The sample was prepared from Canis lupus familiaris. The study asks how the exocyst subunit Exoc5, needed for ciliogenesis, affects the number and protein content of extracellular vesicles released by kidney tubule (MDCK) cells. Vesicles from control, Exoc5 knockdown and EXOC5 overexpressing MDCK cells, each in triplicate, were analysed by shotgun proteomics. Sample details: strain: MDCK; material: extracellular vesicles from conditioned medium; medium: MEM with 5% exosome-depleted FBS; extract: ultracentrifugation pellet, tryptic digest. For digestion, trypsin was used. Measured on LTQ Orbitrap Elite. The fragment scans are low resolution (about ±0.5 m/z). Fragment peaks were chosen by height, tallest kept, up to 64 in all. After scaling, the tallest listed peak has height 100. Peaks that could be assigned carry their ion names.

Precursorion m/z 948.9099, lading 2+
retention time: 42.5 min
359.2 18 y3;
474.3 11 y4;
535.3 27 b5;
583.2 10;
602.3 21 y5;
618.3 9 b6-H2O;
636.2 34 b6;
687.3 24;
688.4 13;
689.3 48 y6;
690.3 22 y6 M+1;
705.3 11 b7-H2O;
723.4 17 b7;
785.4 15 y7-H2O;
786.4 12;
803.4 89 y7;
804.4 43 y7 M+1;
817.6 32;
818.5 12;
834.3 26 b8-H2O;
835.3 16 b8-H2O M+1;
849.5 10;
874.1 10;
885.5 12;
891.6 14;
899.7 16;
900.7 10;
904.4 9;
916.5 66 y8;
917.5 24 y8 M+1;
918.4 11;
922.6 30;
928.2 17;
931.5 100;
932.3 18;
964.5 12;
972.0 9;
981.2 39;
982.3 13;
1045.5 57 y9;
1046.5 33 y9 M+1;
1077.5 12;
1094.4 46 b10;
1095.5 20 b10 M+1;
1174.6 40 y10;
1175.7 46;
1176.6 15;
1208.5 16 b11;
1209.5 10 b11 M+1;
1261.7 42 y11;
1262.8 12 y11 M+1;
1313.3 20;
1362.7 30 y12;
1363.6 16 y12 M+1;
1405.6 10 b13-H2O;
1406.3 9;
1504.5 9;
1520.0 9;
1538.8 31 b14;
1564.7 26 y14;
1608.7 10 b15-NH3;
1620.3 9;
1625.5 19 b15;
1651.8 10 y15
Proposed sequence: (cam)-STSSDTSEELNSQDSPR
Confidence: 70%
Could also be: none of these (prob. 30%)
Neutral mass: 1895.805 Da